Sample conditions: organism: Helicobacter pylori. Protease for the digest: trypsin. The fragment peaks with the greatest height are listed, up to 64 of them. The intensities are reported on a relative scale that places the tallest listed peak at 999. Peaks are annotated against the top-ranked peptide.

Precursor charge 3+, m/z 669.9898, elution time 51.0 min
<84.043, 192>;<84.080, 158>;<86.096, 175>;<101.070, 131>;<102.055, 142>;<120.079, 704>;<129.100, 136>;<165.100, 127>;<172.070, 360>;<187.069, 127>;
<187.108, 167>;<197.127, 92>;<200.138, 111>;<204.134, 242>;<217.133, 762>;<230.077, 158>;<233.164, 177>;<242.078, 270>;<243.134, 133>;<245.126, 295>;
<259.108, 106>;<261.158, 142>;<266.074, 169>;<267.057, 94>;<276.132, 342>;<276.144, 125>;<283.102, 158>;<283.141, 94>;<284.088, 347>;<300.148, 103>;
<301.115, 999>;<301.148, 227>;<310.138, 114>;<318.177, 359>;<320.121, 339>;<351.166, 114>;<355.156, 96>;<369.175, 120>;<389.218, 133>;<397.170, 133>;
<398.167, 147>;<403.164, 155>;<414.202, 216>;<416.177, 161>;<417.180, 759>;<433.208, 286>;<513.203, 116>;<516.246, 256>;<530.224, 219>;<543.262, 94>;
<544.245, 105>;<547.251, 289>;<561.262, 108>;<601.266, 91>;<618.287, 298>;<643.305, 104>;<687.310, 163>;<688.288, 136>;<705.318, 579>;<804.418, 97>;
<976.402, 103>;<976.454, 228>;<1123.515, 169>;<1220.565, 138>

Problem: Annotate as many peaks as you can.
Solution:
mz,ion
84.043,imm. E-18
84.080,imm. K-17
86.096,imm. L/I
101.070,imm. Q
102.055,imm. E
120.079,imm. F
129.100,y1-18
172.070,b2
187.069,int. GE
187.108,y2-17
197.127,int. VP
204.134,y2
217.133,int. PF-28
230.077,int. ND
233.164,int. LF-28
243.134,int. EL
245.126,int. PF
261.158,int. LF
276.132,int. FQ
283.102,b3-18
284.088,b3-17
301.115,b3
301.148,y3-17
318.177,y3
320.121,int. FGD
389.218,int. LFQ
397.170,b4-17
414.202,b4
416.177,y4-17
417.180,int. PFGD
433.208,y4
516.246,int. PFGDV
530.224,y5-17
543.262,b5-18
544.245,b5-17
547.251,y5
561.262,b5
601.266,y6-17
618.287,y6
687.310,y7-18
688.288,y7-17
705.318,y7
976.454,y10
1123.515,y11
1220.565,y12

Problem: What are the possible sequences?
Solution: NGELFQVPFGDVSANDNGK
Match confidence: confident, 99%

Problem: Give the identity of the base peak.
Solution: Peak m/z 301.115 -> b3: the first 3 residues (NGE), charge 1+.

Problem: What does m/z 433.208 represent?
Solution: The ion at m/z 433.208 is y4, corresponding to the last 4 residues (DNGK), charge 1+.

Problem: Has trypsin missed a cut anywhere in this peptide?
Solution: Missed cleavages: none.